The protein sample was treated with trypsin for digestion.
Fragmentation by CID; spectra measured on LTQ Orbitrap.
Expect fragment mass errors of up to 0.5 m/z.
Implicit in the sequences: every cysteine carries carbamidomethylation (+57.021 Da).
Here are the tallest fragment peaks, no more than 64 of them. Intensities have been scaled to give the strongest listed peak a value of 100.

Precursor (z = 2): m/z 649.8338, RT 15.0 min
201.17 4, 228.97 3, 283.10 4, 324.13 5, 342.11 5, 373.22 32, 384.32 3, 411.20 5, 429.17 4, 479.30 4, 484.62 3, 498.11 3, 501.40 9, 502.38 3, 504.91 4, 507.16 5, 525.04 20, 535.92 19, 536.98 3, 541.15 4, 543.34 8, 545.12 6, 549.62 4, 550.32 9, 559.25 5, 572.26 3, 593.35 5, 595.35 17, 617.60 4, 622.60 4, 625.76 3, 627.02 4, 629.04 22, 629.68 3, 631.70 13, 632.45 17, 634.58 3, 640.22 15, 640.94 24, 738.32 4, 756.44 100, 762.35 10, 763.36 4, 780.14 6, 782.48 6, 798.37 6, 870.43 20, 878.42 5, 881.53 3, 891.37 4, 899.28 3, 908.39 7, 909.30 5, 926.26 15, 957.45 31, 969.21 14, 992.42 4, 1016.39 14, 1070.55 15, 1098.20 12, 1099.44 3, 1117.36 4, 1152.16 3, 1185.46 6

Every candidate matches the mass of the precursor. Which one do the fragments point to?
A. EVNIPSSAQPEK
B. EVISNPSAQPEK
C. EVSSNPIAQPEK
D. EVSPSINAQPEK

Option B, EVISNPSAQPEK. For the b and y ions, the match counts are 10 for A, 17 for B, 10 for C and 9 for D.

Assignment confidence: 99%
Fragment matches:
| m/z | ion |
|---|---|
| 756.44 | y7+ |
| 373.22 | y3+ |
| 957.45 | y9+ |
| 640.94 | p-H2O++ |
| 870.43 | y8+ |
| 535.92 | y10++ |
| 640.22 | b6+ |
| 1070.55 | y10+ |
| 501.40 | y4+ |
| 543.34 | b5+ |
| 908.39 | b9-H2O+ |
| 798.37 | b8+ |
| 324.13 | b3-H2O+ |
| 411.20 | b4-H2O+ |
| 342.11 | b3+ |
| 429.17 | b4+ |
| 201.17 | a2+ |
| 479.30 | y9++ |
| 738.32 | y7-H2O+ |
| 572.26 | y5+ |
| 502.38 | y4+ isotope |